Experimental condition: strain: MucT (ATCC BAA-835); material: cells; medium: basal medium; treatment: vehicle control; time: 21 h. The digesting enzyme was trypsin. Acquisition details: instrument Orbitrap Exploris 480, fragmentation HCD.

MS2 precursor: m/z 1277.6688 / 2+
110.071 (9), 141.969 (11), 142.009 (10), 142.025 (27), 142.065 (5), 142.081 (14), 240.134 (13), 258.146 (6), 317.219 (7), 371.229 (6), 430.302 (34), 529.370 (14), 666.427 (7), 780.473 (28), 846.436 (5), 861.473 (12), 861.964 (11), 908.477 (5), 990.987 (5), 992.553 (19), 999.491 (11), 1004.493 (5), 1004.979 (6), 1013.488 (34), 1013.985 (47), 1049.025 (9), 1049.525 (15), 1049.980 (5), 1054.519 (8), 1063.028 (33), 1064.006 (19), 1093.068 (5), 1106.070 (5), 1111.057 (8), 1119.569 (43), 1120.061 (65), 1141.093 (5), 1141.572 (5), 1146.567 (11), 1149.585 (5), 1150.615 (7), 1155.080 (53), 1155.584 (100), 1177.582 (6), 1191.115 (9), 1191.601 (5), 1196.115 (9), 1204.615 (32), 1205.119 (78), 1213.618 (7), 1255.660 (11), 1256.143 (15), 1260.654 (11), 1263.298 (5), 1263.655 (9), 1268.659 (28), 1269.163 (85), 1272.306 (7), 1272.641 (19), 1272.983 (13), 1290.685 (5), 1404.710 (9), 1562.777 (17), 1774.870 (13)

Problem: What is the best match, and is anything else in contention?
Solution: ASVIFAEDTSRLNGTPDNHVLAVK (prob. 0.99)

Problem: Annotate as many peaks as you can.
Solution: 110.071 [imm. H], 240.134 [b3-18], 258.146 [b3], 317.219 [y3], 371.229 [b4], 430.302 [y4], 529.370 [y5], 666.427 [y6], 780.473 [y7], 861.473 [y16(2+)], 992.553 [y9], 1004.493 [b19-18(2+)], 1004.979 [b19-17(2+)], 1013.488 [b19(2+)], 1013.985 [b19(2+) M+1], 1054.519 [b20-17(2+)], 1063.028 [b20(2+)], 1111.057 [b21-17(2+)], 1119.569 [b21(2+)], 1120.061 [b21(2+) M+1], 1146.567 [b22-17(2+)], 1149.585 [a11], 1150.615 [y11], 1155.080 [b22(2+)], 1155.584 [b22(2+) M+1], 1177.582 [b11], 1196.115 [b23-17(2+)], 1204.615 [b23(2+)], 1205.119 [b23(2+) M+1], 1268.659 [parent-18(2+)], 1269.163 [parent-17(2+)], 1272.641 [b12-18], 1290.685 [b12], 1404.710 [b13], 1562.777 [b15], 1774.870 [b17]

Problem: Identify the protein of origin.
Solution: Verru_Chthon cassette protein A (Amuc_0172, B2ULX2), residues 640 to 663.

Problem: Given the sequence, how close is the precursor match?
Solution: Since the calculated m/z is 1277.6666, the error works out to +1.7 ppm.

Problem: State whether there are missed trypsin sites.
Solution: The enzyme failed to cut after R11, giving a count of 1.